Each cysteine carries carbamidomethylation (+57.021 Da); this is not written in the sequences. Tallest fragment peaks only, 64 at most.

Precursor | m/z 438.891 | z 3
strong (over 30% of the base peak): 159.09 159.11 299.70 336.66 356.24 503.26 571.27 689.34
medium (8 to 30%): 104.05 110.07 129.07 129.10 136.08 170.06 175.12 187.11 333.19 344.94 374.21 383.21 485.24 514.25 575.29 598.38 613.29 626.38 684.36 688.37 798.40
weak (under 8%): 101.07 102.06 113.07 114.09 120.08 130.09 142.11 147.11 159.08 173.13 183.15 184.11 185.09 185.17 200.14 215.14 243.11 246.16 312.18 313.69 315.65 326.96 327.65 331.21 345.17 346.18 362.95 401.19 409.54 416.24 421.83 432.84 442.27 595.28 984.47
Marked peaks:
ion	m/z
y1	175.12
y2	312.18
y3	383.21
y4	514.25
y5	571.27
y6	684.36
y7	798.40
b2	129.07
b7-H2O	613.29
a2	101.07
immonium M	104.05
immonium H	110.07
Suggested sequence: AGTTSVNIGMAHR
Conf.: very high
Modified residues: none; Molecular formula: C53H91N19O18S; Theoretical neutral mass: 1313.6510 Da; Intensity explained: 20%; Backbone bonds with an ion: 8 of 12; Protein's organism: Bacillus atrophaeus; Measured neutral mass: 1313.651 Da
Further peaks fit a co-eluting peptide: MRKPIIAGNWK, 3+, precursor 438.59. Ions: y1 147.11, y2 333.19, b3 416.24, y5 575.29, b5 626.38, y6 688.37

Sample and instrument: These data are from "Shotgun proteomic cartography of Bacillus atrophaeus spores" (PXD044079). The sample derives from Bacillus atrophaeus ATCC 9372. The sample: strain: ATCC 9372; material: spores; extract: SDS-PAGE single band, trypsin digest. Proteins were digested with trypsin. Mass spectrometer used: Q Exactive HF.